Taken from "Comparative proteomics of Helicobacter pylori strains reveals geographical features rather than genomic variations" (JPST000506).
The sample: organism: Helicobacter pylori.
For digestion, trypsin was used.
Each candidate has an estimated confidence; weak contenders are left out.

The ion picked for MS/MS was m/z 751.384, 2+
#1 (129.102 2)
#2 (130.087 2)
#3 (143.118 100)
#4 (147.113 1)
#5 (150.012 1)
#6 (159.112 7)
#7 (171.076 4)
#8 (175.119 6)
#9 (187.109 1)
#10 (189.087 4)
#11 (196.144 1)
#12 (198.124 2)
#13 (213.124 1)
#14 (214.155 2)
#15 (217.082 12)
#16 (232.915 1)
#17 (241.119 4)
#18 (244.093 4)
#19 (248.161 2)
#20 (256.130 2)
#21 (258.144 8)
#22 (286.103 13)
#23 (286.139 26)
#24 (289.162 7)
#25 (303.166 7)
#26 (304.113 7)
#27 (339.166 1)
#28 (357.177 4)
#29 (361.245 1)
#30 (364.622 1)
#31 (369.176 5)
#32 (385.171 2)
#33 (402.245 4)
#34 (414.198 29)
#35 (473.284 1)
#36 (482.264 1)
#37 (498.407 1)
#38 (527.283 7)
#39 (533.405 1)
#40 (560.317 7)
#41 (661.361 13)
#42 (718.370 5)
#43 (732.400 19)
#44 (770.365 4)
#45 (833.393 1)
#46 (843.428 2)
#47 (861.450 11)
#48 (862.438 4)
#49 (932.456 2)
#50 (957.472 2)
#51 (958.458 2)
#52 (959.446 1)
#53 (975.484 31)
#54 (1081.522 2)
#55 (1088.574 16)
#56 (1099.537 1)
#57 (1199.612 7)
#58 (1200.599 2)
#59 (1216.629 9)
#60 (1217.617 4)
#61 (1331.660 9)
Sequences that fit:
- (cam)-IDQLNEATSAINR | 85%
Mods: carbamidomethylation on the N-terminus
Elemental formula: C61H104N20O24
Calculated monoisotopic mass: 1500.7532 Da
Intensity explained: 76%
Bonds covered: 12 of 12
Observed mass: 1500.753 Da
What each peak is:
143.118,a1
975.484,y9
414.198,b3
286.139,b2
732.400,y7
1088.574,y10
661.361,y6
861.450,y8
1331.660,y12
1216.629,y11
258.144,a2
560.317,y5
289.162,y2
1199.612,y11-17
527.283,b4
175.119,y1
244.093,DQ internal
770.365,b6
189.087,TS internal
357.177,DQL internal
171.076,TS-18 internal
402.245,y3
958.458,y9-17
843.428,y8-18
957.472,y9-18
473.284,y4